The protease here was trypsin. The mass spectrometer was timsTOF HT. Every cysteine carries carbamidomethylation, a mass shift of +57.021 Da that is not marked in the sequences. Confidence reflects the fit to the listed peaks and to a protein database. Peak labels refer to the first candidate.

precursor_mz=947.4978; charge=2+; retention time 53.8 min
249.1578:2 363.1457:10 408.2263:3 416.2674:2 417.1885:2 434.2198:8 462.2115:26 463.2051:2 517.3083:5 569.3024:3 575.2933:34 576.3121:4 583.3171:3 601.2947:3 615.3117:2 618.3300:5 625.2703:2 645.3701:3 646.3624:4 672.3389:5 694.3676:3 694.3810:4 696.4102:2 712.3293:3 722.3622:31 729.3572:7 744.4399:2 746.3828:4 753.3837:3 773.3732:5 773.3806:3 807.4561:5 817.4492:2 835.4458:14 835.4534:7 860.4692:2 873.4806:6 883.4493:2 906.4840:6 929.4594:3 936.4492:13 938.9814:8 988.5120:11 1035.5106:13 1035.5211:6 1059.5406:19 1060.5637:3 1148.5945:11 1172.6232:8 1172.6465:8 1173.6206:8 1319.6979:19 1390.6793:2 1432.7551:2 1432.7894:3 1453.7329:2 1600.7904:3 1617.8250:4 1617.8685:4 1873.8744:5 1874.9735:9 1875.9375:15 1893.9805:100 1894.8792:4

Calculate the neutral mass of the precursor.
1892.981 Da, found by subtracting 1.00728 from the m/z and multiplying the difference by 2.

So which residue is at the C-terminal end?
Arginine, symbol R.

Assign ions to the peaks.
b3 at 363.1457, y4 at 416.2674, b4 at 462.2115, y5 at 517.3083, b5 at 575.2933, y6 at 645.3701, a6 at 694.3676, b6 at 722.3622, y7 at 744.4399, a7 at 807.4561, b7-H2O at 817.4492, b7 at 835.4458, y8 at 873.4806, b8 at 906.4840, parent-NH3++ at 938.9814, y9 at 988.5120, y10 at 1059.5406, y11 at 1172.6232, y11 iso1 at 1173.6206, y12 at 1319.6979, y13 at 1432.7894, parent at 1893.9805

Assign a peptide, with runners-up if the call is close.
[Gln->pyro-Glu]-QHNVLFIADEVQTGIAR
Confidence: high, 99%
Lower-ranked matches: n/a
Probably co-isolated: YILNNQIVYTGFSSFK [z=2] - y5 at 615.3117, b5 at 618.3300, y6 at 672.3389, b6 at 746.3828, y7 at 773.3806, y8 at 936.4492, y9 at 1035.5211, y10 at 1148.5945, y14 at 1617.8250